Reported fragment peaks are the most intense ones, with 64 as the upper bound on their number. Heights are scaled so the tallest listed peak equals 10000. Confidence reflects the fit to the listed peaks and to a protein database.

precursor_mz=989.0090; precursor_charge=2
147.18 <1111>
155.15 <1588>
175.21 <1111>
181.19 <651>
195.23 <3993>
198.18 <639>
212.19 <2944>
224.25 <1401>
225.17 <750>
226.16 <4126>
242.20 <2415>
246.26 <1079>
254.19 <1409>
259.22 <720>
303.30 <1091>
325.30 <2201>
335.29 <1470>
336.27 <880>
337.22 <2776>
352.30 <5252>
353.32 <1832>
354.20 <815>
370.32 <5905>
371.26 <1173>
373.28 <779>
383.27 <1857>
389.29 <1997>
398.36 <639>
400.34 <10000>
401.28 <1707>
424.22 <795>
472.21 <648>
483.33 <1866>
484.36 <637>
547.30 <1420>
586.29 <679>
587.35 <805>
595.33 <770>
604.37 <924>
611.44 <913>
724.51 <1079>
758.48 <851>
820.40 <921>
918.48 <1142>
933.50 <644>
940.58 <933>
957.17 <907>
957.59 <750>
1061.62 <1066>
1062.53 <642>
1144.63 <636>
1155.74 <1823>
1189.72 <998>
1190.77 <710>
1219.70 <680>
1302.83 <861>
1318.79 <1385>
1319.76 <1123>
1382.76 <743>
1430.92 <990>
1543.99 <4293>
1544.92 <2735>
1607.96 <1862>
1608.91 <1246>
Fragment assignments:
y4	400.34
b3	370.32
b3-H2O	352.30
b2	242.20
y14	1607.96
y4-NH3	383.27
y4 iso1	401.28
y5	547.30
b2-H2O	224.25
y14 iso1	1608.91
b3 iso1	371.26
y1	147.18
y3	303.30
y2	246.26
b10	1189.72
b12	1430.92
b11	1302.83
b6	758.48
b5	595.33
y12	1382.76
b10 iso1	1190.77
y11	1219.70
Ranked matches:
1) KLQPQYSQSELQM(+15.99)PGVK, 99%
Protein: Hexamerin 70c (Hex70c, A0A8U1C2Y4); Location: 436-452; Neutral mass: 1976.003 Da; Order not shown by the fragments: K1-L2, P4-Q5, S7-E10

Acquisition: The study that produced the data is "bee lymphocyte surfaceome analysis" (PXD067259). The biological source of the sample is Apis mellifera. Recorded for this sample: material: hemocytes; extract: cell-surface tryptic shaving peptides. The protease used was trypsin. How were the spectra acquired? On Orbitrap Exploris 240, using HCD. The fragment scans are low resolution (about ±0.5 m/z).